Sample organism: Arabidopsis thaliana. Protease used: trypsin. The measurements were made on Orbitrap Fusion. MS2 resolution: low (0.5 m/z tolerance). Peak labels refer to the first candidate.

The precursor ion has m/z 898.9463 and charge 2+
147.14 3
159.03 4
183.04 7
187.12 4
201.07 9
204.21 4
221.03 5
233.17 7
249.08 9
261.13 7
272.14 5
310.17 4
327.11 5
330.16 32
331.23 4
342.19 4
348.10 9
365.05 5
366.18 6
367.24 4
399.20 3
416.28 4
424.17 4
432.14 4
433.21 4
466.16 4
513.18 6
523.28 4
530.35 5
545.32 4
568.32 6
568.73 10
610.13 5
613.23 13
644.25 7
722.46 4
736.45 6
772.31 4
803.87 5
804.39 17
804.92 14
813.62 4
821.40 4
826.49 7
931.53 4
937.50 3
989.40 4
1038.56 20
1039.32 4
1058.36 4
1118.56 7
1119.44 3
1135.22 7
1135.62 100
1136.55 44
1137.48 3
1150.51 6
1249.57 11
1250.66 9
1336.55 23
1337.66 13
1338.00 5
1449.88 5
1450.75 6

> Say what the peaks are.
m/z 147.14: y1+ +K
m/z 365.05: y2+ +W[Dioxidation]
m/z 466.16: y3+ +T
m/z 613.23: y4+ +F
m/z 826.49: y6+ +NV
m/z 1038.56: y8+ +PD
m/z 1135.62: y9+ +P
m/z 568.73: y9++
m/z 1249.57: y10+ +N
m/z 1336.55: y11+ +S
m/z 201.07: b2+ +VT
m/z 348.10: b3+ +F
m/z 1118.56: y9-NH3+
m/z 183.04: b2-H2O+
m/z 330.16: b3-H2O+
m/z 530.35: b5-H2O+
m/z 644.25: b6-H2O+
m/z 1119.44: y9-NH3+ isotope
m/z 1136.55: y9+ isotope
m/z 1250.66: y10+ isotope
m/z 1337.66: y11+ isotope

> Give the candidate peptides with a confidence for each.
VTFISNPPDNVFTW[Dioxidation]K (90%)

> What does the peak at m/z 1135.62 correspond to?
What appears at m/z 1135.62 is y9+, namely the last 9 residues (PPDNVFTWK), charge 1+.

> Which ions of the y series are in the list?
y1, y2, y3, y4, y6, y8, y9, y10 and y11.

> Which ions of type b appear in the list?
b2 and b3.